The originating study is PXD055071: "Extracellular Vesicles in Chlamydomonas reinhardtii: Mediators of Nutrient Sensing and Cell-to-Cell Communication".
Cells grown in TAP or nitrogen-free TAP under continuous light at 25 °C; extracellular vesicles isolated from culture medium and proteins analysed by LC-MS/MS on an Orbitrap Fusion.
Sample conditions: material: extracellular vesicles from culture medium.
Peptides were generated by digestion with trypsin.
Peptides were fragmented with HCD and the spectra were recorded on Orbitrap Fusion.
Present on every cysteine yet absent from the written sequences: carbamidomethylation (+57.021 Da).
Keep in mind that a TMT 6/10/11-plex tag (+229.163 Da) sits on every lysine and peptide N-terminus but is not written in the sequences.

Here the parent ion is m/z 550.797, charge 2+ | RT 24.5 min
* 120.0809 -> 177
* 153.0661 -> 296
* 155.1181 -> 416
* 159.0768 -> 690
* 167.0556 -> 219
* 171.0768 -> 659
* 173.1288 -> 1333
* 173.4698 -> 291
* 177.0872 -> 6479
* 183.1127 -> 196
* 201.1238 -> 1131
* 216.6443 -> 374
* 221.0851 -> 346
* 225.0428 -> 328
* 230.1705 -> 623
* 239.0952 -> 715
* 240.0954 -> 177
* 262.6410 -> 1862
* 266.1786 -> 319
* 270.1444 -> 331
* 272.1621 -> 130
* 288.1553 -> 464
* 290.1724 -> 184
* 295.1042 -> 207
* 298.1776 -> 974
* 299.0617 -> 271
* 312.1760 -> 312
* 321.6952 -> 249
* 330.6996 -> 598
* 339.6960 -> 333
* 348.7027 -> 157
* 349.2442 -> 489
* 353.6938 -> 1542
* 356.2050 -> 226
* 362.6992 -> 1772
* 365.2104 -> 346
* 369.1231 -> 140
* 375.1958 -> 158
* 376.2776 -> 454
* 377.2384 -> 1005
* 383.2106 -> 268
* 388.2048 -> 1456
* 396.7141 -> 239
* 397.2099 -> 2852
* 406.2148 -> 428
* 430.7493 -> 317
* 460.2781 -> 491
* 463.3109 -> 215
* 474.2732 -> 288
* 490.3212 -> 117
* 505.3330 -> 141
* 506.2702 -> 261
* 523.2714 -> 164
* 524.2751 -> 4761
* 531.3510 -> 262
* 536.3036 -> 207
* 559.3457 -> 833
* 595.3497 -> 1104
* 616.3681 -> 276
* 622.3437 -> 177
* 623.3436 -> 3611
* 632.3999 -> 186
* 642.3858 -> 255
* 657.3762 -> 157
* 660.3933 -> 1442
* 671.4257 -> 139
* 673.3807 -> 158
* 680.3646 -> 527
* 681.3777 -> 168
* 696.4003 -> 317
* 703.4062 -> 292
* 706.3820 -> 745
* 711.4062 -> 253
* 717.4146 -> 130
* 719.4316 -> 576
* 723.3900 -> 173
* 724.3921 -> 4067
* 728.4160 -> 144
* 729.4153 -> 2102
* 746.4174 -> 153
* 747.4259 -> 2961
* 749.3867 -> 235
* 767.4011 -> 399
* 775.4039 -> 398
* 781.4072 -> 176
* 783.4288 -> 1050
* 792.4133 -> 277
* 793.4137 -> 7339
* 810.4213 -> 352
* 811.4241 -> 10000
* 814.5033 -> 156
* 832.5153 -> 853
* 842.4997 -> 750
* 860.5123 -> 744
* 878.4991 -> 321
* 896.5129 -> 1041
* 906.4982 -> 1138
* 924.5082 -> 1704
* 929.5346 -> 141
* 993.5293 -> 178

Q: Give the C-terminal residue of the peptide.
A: A = alanine.

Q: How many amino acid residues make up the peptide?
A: 8 residues.

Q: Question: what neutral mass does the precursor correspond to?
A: The calculation (m/z − 1.00728) × 2 returns 1099.579 Da.

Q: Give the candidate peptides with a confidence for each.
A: FM(+15.99)VTSISA
Probability: 99%

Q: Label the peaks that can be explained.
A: F immonium at 120.0809; y2-H2O at 159.0768; internal-VT-CO at 173.1288; y2 at 177.0872; internal-VT-H2O at 183.1127; internal-VT at 201.1238; intact tag at 230.1705; internal-VTS-H2O at 270.1444; y3-H2O at 272.1621; internal-VTS at 288.1553; y3 at 290.1724; a1 at 349.2442; b1 at 377.2384; b2-CH4SO at 460.2781; b2 at 524.2751; b3-CH4SO at 559.3457; a3 at 595.3497; b3 at 623.3436; b4-CH4SO at 660.3933; a4 at 696.4003; b4-H2O at 706.3820; b4 at 724.3921; b5-CH4SO at 747.4259; a5 at 783.4288; b5-H2O at 793.4137; b5 at 811.4241; b6-CH4SO at 860.5123; a6 at 896.5129; b6-H2O at 906.4982; b6 at 924.5082; b7-H2O at 993.5293